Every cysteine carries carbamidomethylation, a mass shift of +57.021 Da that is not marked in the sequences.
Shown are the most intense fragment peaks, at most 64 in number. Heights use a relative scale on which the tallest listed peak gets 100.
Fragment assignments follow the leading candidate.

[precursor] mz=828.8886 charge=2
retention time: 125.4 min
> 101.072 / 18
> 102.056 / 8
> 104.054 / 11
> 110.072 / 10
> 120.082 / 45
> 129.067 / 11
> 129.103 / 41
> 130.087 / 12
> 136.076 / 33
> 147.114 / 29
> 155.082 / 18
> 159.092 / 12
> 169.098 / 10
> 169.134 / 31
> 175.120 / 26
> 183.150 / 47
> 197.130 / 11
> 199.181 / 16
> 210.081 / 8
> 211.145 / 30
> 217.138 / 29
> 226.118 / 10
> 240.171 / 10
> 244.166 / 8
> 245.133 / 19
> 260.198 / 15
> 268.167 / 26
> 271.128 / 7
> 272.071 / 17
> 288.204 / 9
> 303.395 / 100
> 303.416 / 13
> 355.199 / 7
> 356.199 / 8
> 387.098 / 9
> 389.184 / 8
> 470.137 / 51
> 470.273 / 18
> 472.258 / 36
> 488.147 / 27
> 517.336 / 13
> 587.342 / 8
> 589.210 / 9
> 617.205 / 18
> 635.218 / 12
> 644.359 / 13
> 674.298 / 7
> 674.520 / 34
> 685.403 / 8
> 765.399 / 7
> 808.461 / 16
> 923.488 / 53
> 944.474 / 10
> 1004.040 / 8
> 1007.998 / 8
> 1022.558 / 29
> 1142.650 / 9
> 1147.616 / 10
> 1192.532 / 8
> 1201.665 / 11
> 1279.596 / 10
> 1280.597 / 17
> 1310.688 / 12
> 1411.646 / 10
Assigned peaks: y1 147.114, y2 260.198, y5 517.336, y8 808.461, y9 923.488, y10 1022.558, b2 272.071, b3 387.098, b4 488.147, b5 635.218, y1-H2O 129.103, y1-NH3 130.087, b4-H2O 470.137, b5-H2O 617.205, imm(Q) 101.072, imm(F) 120.082, imm(Y) 136.076
Best hit: [-17.0265]-QCDTFVDGYASAVLK (99%)
Theoretical neutral mass: 1655.7501 Da
Explained intensity: 37%
Cleavages seen: 9 of 14
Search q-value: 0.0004
Protein match: BcDNA.GH08312 (Sap-r, Q9Y125)
Order not fixed by the main ion series: Q1-C2, G8-A10, S11-V13

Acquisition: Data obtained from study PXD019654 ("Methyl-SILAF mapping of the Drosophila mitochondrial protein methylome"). This one is from Drosophila melanogaster. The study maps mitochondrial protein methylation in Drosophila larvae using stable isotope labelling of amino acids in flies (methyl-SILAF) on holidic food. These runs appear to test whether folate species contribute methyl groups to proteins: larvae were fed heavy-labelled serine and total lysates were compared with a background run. Proteolysis was carried out with trypsin. The fragmentation method was HCD.